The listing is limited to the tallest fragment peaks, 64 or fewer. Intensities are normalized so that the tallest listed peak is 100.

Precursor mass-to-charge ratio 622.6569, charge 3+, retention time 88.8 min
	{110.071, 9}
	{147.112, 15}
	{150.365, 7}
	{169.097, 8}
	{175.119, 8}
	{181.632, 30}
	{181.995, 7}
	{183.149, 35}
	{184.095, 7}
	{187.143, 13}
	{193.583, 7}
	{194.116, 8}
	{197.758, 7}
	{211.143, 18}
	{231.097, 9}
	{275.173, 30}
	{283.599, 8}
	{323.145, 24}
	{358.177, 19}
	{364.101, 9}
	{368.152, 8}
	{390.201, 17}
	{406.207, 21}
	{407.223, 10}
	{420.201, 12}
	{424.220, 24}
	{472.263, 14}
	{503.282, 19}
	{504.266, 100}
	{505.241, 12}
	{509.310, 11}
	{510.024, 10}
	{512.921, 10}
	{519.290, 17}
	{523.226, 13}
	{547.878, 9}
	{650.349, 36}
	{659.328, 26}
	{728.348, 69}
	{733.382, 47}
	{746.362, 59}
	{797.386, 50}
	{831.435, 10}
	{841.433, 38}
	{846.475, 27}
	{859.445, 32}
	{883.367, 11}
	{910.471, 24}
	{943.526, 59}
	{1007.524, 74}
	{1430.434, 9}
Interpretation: ANHPPAASLPLM[Oxidation]FIDGAK
Confidence: 0.99
PTMs: oxidation on M12
Chemical formula: C84H132N22O24S
Matched intensity: 74%
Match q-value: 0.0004
Neutral mass: 1864.949 Da
Ions assigned: y9²⁺ at 504.266 | y9 at 1007.524 | b8-H2O at 728.348 | b8 at 746.362 | y9-CH4SO at 943.526 | y7 at 797.386 | b9-H2O at 841.433 | y6 at 650.349 | int LP-CO at 183.149 | b9 at 859.445 | y3 at 275.173 | y8-CH4SO at 846.475 | b7 at 659.328 | int PPAAS at 424.220 | y8 at 910.471 | b3 at 323.145 | y5 at 503.282 | int PLM[Oxidation] at 358.177 | int LP at 211.143 | y4 at 390.201 | y1 at 147.112 | y9-CH4SO²⁺ at 472.263 | int M[Oxidation]FID at 523.226 | b4 at 420.201 | imm H at 110.071 | int PA at 169.097

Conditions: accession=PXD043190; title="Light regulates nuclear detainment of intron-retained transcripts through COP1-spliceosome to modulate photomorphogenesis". The sample was taken from Arabidopsis thaliana. The sample: genotype: DCS3 overexpression (HA tag); treatment: immunoprecipitation bait DCS3 (HA tag). Enzyme used for proteolysis: trypsin. The measurements used Orbitrap Fusion as the mass spectrometer and HCD for fragmentation.